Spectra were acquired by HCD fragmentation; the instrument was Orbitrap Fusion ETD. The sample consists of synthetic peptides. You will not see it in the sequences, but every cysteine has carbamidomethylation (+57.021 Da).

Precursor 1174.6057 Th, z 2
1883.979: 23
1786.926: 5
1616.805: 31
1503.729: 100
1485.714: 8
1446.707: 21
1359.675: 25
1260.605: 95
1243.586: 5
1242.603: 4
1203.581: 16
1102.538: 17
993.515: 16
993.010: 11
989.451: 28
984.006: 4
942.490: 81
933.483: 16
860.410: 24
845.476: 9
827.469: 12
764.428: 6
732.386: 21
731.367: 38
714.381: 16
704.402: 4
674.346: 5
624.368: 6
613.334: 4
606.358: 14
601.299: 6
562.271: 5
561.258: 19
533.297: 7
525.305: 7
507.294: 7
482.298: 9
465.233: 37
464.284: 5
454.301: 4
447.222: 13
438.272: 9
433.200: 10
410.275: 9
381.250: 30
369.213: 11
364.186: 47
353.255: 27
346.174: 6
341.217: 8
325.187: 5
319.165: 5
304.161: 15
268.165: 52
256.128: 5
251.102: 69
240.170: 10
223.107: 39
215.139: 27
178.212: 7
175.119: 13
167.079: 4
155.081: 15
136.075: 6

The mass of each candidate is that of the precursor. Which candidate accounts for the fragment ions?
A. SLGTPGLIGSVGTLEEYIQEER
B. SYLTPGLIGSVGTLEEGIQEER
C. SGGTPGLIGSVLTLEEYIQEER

Answer: B, SYLTPGLIGSVGTLEEGIQEER. b and y ions that find a matching peak: 5 for A, 24 for B and 6 for C.

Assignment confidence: almost certain, 99%
Assignments:
* 175.119 = y1
* 304.161 = y2
* 433.200 = y3
* 561.258 = y4
* 674.346 = y5
* 731.367 = y6
* 860.410 = y7
* 989.451 = y8
* 1102.538 = y9
* 1203.581 = y10
* 1260.605 = y11
* 1359.675 = y12
* 1446.707 = y13
* 1503.729 = y14
* 1616.805 = y15
* 1786.926 = y17
* 1883.979 = y18
* 942.490 = y18^2
* 993.010 = y19^2
* 251.102 = b2
* 364.186 = b3
* 465.233 = b4
* 732.386 = b7
* 845.476 = b8
* 1242.603 = y11-18
* 1243.586 = y11-17
* 1485.714 = y14-18
* 933.483 = y18-18^2
* 984.006 = y19-18^2
* 346.174 = b3-18
* 447.222 = b4-18
* 601.299 = b6-18
* 714.381 = b7-18
* 827.469 = b8-18
* 223.107 = a2
* 704.402 = a7
* 155.081 = int(PG)
* 215.139 = int(LT)
* 256.128 = int(TPG)
* 268.165 = int(PGL)
* 341.217 = int(GLIG)
* 369.213 = int(LTPG)
* 381.250 = int(PGLI)
* 438.272 = int(PGLIG)
* 525.305 = int(PGLIGS)
* 136.075 = imm Y
* 562.271 = y4+i
* 993.515 = y19^2+i